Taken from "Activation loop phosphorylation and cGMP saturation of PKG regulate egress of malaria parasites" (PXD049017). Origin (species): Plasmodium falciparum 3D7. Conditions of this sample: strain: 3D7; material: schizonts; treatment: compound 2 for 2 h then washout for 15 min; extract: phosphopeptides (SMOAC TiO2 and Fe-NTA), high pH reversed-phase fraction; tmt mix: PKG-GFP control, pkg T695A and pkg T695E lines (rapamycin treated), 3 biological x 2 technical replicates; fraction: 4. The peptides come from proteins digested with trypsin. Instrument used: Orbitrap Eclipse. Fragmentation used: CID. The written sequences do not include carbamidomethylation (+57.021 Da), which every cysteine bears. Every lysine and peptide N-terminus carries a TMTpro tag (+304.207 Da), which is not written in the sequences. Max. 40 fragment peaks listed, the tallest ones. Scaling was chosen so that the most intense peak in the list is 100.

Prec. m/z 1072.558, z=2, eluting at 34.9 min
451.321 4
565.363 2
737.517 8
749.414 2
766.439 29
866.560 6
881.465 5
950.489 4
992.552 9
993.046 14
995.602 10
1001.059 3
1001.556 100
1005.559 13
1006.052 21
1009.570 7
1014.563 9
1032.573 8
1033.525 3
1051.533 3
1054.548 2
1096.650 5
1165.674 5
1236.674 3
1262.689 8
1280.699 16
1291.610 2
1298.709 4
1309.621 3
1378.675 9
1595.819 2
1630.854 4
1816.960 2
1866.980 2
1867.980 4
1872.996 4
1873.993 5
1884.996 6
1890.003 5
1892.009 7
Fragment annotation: 451.321 -> y1, 565.363 -> y2, 737.517 -> b1, 749.414 -> y4-NH3, 766.439 -> y4, 866.560 -> b2, 881.465 -> y5, 950.489 -> y6-H3PO4, 995.602 -> b3, 1051.533 -> y7-H3PO4, 1096.650 -> b4, 1165.674 -> b5-H3PO4, 1280.699 -> b6-H3PO4, 1309.621 -> y9-H3PO4, 1378.675 -> b6, 1595.819 -> b9-H3PO4
Candidate sequences:
1. KEETS[Phospho]DSNNK (confidence 0.99)
Formula: C68[13C]21H150N17[15N]6O34P
Calculated monoisotopic mass: 2143.0980 Da
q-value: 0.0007
Stretches of unproven order: S7-N8